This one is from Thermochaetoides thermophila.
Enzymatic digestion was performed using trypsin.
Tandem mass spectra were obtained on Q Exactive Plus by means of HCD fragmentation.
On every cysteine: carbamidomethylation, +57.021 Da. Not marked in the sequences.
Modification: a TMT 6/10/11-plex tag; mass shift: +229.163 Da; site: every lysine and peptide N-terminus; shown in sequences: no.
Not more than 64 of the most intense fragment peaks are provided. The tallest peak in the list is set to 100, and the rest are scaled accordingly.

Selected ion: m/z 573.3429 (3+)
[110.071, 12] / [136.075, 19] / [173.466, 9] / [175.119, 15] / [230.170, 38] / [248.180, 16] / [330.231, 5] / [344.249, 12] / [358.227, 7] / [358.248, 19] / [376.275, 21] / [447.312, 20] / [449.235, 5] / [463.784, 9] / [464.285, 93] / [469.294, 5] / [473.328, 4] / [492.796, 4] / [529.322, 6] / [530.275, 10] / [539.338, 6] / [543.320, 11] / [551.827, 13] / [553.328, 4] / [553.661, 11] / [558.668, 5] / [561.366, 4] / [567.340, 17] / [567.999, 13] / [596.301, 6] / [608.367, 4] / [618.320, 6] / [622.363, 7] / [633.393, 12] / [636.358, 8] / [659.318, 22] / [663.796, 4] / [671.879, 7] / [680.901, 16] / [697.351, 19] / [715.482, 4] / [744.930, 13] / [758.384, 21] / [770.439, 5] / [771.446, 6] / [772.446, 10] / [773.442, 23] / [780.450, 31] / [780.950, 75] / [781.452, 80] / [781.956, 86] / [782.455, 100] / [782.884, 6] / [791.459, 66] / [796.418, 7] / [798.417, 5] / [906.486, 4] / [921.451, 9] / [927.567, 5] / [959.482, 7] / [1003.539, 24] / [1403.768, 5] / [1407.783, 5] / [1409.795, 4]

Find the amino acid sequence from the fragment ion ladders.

The precursor at m/z 573.3429, charge 3+, has a neutral mass of 1717.007 Da.

y ladder from the C-terminus, baseline water + proton = 19.018:
y1 376.275: +357.257 = K(+229.16)
y2 447.312: +71.037 = A
y3 633.393: +186.081 = W
y5 791.459: +158.066 = possibly A + S, or G + T (order not shown)
y6 906.486: +115.027 = D
y7 1003.539: +97.053 = P
From the last y ion up to MH+: 714.48 = possibly K(+229.16) + Q, after taking off the terminal +229.16 (order not shown)

Reading the b ions from the N-terminus, with a proton (1.007) as the start:
b1 358.227: +357.220 = Q with the terminal +229.16
b2 715.482: +357.255 = K(+229.16)
b4 927.567: +212.085 = possibly D + P (order not shown)

From these steps alone: QKPD{158.066}WAK.

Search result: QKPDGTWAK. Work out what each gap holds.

The gap of 158.066 is GT, calculated 158.069.
Whole peptide: calculated 1717.013 Da, measured 1717.007.

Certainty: 0.99
What each peak is: b4 2+ (464.285), y5 (791.459), cleaved tag (230.170), y7 (1003.539), y5-H2O (773.442), y1 (376.275), y2 (447.312), b2 2+ (358.248), prec-H2O 3+ (567.340), y8 2+ (680.901), y3 (633.393), b6 2+ (543.320), b7 2+ (636.358), b8 2+ (671.879), b1 (358.227), b4 (927.567), a1 (330.231), b2 (715.482), b5 2+ (492.796), y6 (906.486)